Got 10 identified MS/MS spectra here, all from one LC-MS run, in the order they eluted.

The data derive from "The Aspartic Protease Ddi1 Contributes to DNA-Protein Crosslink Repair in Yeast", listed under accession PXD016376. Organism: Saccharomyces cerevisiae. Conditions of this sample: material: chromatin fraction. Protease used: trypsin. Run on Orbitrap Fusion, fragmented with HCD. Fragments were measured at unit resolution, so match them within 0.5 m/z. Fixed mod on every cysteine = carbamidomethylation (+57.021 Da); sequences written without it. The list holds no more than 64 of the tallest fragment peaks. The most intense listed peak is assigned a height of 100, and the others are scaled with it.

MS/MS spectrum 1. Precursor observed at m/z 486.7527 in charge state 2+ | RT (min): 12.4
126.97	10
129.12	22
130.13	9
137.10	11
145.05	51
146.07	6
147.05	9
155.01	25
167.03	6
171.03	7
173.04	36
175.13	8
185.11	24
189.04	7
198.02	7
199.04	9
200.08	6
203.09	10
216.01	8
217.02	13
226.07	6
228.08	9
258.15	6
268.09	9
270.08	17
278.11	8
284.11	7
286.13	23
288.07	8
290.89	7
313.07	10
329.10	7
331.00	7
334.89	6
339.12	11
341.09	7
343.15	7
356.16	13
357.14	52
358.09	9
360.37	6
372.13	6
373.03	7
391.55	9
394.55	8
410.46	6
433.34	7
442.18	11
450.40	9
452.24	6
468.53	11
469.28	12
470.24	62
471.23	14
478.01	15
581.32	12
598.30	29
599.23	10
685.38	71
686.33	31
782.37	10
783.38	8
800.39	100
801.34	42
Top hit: ATDSQLATR[Label:13C(6)15N(4)]
Estimated confidence: very strong
Intensity explained: 65%
Protein: V-type proton ATPase subunit H (VMA13, P41807)
Position in protein: 221-229
Explained peaks:
mz,ion
145.05,a2
155.01,b2-H2O
167.03,y1-H2O
173.04,b2
185.11,y1
268.09,y2-H2O
270.08,b3-H2O
286.13,y2
288.07,b3
339.12,y3-H2O
343.15,y6++
357.14,y3
358.09,y3 isotope
452.24,y4-H2O
470.24,y4
471.23,y4 isotope
581.32,y5-NH3
598.30,y5
685.38,y6
686.33,y6 isotope
782.37,y7-H2O
800.39,y7
801.34,y7 isotope

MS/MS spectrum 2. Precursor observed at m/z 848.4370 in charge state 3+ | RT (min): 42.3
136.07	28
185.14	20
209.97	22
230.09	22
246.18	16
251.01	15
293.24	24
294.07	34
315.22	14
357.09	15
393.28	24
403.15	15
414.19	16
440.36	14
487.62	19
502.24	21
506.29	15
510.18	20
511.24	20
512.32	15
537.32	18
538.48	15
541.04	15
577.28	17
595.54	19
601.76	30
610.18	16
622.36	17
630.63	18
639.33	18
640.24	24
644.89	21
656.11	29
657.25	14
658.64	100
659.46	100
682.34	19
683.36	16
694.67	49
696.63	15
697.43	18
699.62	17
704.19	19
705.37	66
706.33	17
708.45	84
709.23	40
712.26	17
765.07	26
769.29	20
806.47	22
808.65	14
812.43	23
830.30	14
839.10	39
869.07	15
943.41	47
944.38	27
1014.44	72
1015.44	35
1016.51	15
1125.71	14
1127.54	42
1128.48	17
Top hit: VGHVLYHPVAENVLASSSGDYTVK isolated at M+1
Estimated confidence: very strong
Intensity explained: 42%
Protein: Coronin-like protein (CRN1, Q06440)
Position in protein: 143-166
Explained peaks:
mz,ion
136.07,immonium Y
246.18,y2
294.07,b3
393.28,b4
506.29,b5
510.18,y4
537.32,b10++
601.76,b11++
658.64,b12++
682.34,y6
708.45,b13++
765.07,b14++
769.29,y7
806.47,b7
869.07,y17++
943.41,y9
944.38,y9 isotope
1014.44,y10
1015.44,y10 isotope
1127.54,y11
1128.48,y11 isotope

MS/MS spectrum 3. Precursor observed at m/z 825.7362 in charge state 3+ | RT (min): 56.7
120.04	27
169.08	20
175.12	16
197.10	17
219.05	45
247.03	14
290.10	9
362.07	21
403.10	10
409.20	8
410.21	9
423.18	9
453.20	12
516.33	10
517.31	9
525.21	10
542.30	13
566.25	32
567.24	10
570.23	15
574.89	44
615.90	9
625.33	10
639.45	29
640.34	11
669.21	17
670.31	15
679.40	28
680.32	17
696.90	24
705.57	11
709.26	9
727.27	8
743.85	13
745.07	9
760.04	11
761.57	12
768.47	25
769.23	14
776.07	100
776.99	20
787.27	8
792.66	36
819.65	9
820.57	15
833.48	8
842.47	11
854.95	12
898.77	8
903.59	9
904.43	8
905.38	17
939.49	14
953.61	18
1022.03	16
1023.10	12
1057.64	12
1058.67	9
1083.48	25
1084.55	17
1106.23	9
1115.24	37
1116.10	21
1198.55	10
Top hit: VFDAHVVHQDEN[Deamidated]GSFLLYIDR
Estimated confidence: very strong
Intensity explained: 59%
Protein: 3-isopropylmalate dehydratase (LEU1, P07264)
Position in protein: 16-36
Explained peaks:
mz,ion
120.04,immonium F
175.12,y1
219.05,a2
247.03,b2
290.10,y2
362.07,b3
403.10,y3
453.20,b8++
542.30,y9++ or a5
566.25,y4
567.24,y4 isotope
570.23,b5
574.89,b10++
639.45,b11++
669.21,b6
679.40,y5
696.90,b12++
705.57,y18+++
743.85,y19+++
768.47,b7
792.66,y6 or y20+++
833.48,b15-H2O++
842.47,b15++
898.77,b16++
905.38,b8
939.49,y7
953.61,y16++
1022.03,y17++
1057.64,y18++
1083.48,y9
1084.55,y9 isotope
1115.24,y19++
1198.55,y10

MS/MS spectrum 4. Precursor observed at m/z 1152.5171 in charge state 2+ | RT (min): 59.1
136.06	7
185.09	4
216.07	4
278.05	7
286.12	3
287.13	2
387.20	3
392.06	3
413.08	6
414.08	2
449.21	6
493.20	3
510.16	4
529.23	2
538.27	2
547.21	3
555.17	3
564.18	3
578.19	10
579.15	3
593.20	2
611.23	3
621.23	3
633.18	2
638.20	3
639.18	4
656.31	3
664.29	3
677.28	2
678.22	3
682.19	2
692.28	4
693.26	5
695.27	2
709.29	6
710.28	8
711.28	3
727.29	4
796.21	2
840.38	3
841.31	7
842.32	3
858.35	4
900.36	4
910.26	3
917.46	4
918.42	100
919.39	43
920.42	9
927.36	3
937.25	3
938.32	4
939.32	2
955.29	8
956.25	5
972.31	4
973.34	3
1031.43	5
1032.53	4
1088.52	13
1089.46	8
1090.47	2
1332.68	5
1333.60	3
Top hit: YGGYNTAMNPFGIPQDEYTR[Label:13C(6)15N(4)]
Estimated confidence: very strong
Intensity explained: 76%
Protein: DNA damage-inducible protein 1 (DDI1, P40087)
Position in protein: 141-160
Explained peaks:
mz,ion
185.09,y1
278.05,b3
286.12,y2
413.08,a4
449.21,y3
538.27,b5-NH3
555.17,b5
578.19,y4
579.15,y4 isotope
638.20,b6-H2O
639.18,b6-NH3
656.31,b6
693.26,y5
709.29,b7-H2O
710.28,b7-NH3
711.28,b7-NH3 isotope
727.29,b7
840.38,b8-H2O
841.31,b8-NH3
842.32,b8-NH3 isotope
858.35,b8
900.36,y7-H2O
918.42,y7
919.39,y7 isotope
955.29,b9-NH3
956.25,b9-NH3 isotope
972.31,b9
973.34,b9 isotope
1031.43,y8
1032.53,y8 isotope
1088.52,y9
1089.46,y9 isotope
1332.68,y11
1333.60,y11 isotope

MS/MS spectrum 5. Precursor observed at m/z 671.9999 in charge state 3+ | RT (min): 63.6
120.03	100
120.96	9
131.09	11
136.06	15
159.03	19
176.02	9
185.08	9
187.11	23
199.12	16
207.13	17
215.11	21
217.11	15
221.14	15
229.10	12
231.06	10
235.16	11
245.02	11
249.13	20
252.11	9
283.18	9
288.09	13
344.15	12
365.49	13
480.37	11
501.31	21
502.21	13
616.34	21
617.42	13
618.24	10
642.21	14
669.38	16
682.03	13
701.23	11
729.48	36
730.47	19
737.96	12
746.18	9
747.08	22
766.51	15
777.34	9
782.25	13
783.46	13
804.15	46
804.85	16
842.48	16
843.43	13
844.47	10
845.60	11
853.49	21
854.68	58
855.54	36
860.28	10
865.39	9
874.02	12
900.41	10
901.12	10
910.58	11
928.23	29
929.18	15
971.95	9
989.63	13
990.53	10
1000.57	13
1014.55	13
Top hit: ASFTDEEDEFILDVVRK isolated at M+1
Estimated confidence: very strong
Intensity explained: 40%
Protein: DNA-binding protein RAP1 (RAP1, P11938)
Position in protein: 361-377
Explained peaks:
mz,ion
120.03,immonium F
131.09,a2
159.03,b2
288.09,b3-H2O
501.31,y4
616.34,y5
682.03,y11++
729.48,y6
730.47,y6 isotope
804.15,y13++
842.48,y7
854.68,y14++
928.23,y15++
971.95,y16++
989.63,y8
990.53,y8 isotope

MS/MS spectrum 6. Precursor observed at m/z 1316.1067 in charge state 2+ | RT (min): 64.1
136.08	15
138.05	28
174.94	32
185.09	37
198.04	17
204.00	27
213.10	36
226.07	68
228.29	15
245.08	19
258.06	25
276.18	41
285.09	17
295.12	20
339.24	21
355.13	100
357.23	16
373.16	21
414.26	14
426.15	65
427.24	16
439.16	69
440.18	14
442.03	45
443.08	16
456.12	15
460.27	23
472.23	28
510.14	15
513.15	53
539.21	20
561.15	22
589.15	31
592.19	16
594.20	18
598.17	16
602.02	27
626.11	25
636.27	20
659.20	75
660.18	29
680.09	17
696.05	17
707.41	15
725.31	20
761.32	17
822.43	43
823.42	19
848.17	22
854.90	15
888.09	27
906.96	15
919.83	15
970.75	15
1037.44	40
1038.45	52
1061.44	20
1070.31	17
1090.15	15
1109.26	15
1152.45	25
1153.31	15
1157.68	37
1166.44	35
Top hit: IVSPQEAYGDFTGLDSQYGYYTR isolated at M+1
Estimated confidence: very strong
Intensity explained: 36%
Protein: Putative methyltransferase YMR310C (YMR310C, Q04867)
Position in protein: 188-210
Explained peaks:
mz,ion
136.08,immonium Y
174.94,y1
185.09,a2
213.10,b2
258.06,y2-H2O
276.18,y2
439.16,y3
440.18,y3 isotope
602.02,y4
636.27,b6-H2O
659.20,y5
660.18,y5 isotope
707.41,b7-H2O
725.31,b7
822.43,y6
823.42,y6 isotope
1037.44,y8
1152.45,y9
1153.31,y9 isotope
1166.44,y20++

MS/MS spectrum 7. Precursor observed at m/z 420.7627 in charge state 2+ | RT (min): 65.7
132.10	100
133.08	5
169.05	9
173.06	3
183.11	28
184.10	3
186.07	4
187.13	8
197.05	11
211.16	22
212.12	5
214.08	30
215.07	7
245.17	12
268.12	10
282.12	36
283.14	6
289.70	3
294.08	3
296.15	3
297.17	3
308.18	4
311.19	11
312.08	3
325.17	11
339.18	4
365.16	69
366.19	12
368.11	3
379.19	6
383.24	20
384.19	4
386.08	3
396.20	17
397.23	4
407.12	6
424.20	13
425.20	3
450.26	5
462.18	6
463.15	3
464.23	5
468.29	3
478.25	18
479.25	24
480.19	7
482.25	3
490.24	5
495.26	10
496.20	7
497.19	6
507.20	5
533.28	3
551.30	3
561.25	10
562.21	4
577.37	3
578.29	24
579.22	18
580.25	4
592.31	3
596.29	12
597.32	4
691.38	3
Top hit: VNPIATIL
Estimated confidence: very strong
Intensity explained: 40%
Protein: 3-isopropylmalate dehydrogenase (LEU2, P04173)
Position in protein: 299-306
Peptide ends: one end was not made by the enzyme
Explained peaks:
mz,ion
132.10,y1
186.07,a2
197.05,b2-NH3
214.08,b2
245.17,y2
294.08,b3-NH3
311.19,b3
396.20,a4
407.12,b4-NH3
424.20,b4
425.20,b4 isotope
478.25,b5-NH3
495.26,b5
578.29,b6-H2O
596.29,b6
597.32,b6 isotope
691.38,b7-H2O

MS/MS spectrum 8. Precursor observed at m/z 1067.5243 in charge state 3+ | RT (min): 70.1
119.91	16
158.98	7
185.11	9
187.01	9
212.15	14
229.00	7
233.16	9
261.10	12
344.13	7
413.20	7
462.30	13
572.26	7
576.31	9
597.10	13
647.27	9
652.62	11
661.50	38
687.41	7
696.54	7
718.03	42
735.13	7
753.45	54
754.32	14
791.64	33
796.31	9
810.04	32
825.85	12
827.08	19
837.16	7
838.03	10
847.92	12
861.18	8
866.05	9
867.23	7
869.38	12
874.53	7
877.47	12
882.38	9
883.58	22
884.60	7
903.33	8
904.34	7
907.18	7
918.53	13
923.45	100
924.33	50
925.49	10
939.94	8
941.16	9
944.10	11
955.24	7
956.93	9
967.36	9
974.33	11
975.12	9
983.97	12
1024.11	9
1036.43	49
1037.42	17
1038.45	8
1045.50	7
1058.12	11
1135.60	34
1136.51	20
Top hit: ALPNLNEHQDDEEIFLSVVIPSYNETGR isolated at M+1
Estimated confidence: strong
Intensity explained: 58%
Protein: Dolichyl-phosphate beta-glucosyltransferase (ALG5, P40350)
Position in protein: 60-87
Explained peaks:
mz,ion
119.91,immonium F
185.11,b2
462.30,y4
576.31,y5
661.50,y12++
718.03,y13++
753.45,b13++
791.64,y14++
810.04,b14++
847.92,y15++
874.53,b15-H2O++
883.58,b15++
923.45,y8
924.33,y8 isotope
939.94,b16++
1024.11,b18-H2O++
1036.43,y9
1037.42,y9 isotope
1135.60,y10
1136.51,y10 isotope

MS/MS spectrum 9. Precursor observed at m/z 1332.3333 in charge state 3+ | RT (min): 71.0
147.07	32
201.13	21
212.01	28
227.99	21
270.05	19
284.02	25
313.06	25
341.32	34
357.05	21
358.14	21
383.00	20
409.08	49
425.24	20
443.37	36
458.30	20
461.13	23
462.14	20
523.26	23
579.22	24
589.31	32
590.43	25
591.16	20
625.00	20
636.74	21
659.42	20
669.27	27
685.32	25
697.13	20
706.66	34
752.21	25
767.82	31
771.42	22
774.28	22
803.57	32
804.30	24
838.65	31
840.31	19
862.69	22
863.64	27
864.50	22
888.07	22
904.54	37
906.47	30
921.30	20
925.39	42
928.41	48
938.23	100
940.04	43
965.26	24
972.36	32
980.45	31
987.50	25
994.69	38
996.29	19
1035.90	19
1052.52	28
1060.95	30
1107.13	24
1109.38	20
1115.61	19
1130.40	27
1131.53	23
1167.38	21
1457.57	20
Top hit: NILQSRPDISAEECNFLMVEQIDSANLTTLQNTVK isolated at M+3
Estimated confidence: strong
Intensity explained: 21%
Protein: Chaotic nuclear migration protein 67 (CNM67, P53865)
Position in protein: 457-491
Explained peaks:
mz,ion
147.07,y1
227.99,b2
341.32,b3
357.05,b6++
461.13,y4
589.31,y5
685.32,y6-NH3
803.57,y7
888.07,y16++
904.54,y8
906.47,b8-H2O
994.69,b17++
1109.38,b19++

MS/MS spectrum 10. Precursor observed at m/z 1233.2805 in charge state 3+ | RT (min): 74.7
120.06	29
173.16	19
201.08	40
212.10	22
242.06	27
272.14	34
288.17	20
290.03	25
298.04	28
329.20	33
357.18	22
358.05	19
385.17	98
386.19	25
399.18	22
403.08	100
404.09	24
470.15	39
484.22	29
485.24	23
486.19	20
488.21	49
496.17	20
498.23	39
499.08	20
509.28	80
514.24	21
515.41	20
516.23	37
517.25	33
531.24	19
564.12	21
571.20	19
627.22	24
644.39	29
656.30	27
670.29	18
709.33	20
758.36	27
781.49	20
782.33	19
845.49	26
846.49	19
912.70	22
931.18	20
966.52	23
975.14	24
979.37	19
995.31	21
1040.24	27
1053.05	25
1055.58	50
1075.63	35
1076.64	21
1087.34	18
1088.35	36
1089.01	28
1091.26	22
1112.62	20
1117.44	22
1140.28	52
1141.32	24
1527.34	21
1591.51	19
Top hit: ISN[Deamidated]SIQTDAATLSDEAFIEQFRQELLNNQMLR isolated at M+1
Estimated confidence: strong
Intensity explained: 46%
Protein: DNA damage-inducible protein 1 (DDI1, P40087)
Position in protein: 77-108
Explained peaks:
mz,ion
120.06,immonium F
173.16,a2
201.08,b2
288.17,y2
298.04,b3-H2O
385.17,b4-H2O
386.19,b4-H2O isotope
403.08,b4
404.09,b4 isotope
488.21,a5
498.23,b5-H2O
516.23,b5
627.22,b6-NH3
644.39,b6
758.36,y6-NH3
781.49,y12++
845.49,y13++
931.18,b18-H2O++ or b9
966.52,y15++
1040.24,y16++
1075.63,y17++
1112.62,y9-H2O
1140.28,y18++
1527.34,y26++
1591.51,y27++